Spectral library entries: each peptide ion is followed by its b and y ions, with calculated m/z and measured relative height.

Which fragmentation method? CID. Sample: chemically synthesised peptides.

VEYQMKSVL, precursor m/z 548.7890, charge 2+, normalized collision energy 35
229.118 41 b2
231.170 7 y2
318.202 4 y3
390.191 4 b6 2+
392.182 10 b3
433.707 9 b7 2+
434.733 34 y7 2+
446.297 21 y4
483.242 56 b8 2+
499.255 2 y8 2+
520.240 18 b4
577.338 27 y5
651.281 21 b5
705.396 19 y6
779.376 13 b6
866.408 30 b7
868.460 100 y7
965.476 76 b8
997.502 4 y8

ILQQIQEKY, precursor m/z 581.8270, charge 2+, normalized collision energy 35
182.081 8 y1
227.175 25 b2
310.176 34 y2
355.234 26 b3
439.219 31 y3
468.743 58 y7 2+
483.293 30 b4
491.290 40 b8 2+
525.285 19 y8 2+
567.277 47 y4
596.377 63 b5
680.361 26 y5
724.435 36 b6
808.420 52 y6
853.478 69 b7
936.479 100 y7
981.573 39 b8
1049.563 10 y8

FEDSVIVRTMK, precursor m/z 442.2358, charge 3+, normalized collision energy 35
277.118 13 b2
278.153 1 y2
374.231 2 y6 2+
392.145 1 b3
423.765 3 y7 2+
467.281 9 y8 2+
524.795 100 y9 2+
578.246 2 b5
589.797 16 b10 2+

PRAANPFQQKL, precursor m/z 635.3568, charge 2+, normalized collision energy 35
254.161 3 b2
255.643 1 b5 2+
260.197 6 y2
304.169 4 b6 2+
325.198 2 b3
377.703 1 b7 2+
380.721 2 y6 2+
388.255 2 y3
396.235 8 b4
441.733 7 b8 2+
473.261 2 y8 2+
505.762 23 b9 2+
510.278 35 b5
516.314 3 y4
569.809 100 b10 2+
586.830 7 y10 2+
607.331 11 b6
663.382 1 y5
754.399 16 b7
760.435 14 y6
874.478 2 y7
882.458 28 b8
1010.517 23 b9
1138.612 2 b10

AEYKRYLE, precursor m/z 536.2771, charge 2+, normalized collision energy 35
201.087 8 b2
261.145 3 y2
364.150 2 b3
436.237 100 y6 2+
462.751 15 b7 2+
492.245 9 b4
500.759 6 y7 2+
580.309 11 y4
648.346 4 b5
708.404 12 y5
811.410 2 b6
871.467 15 y6
924.494 2 b7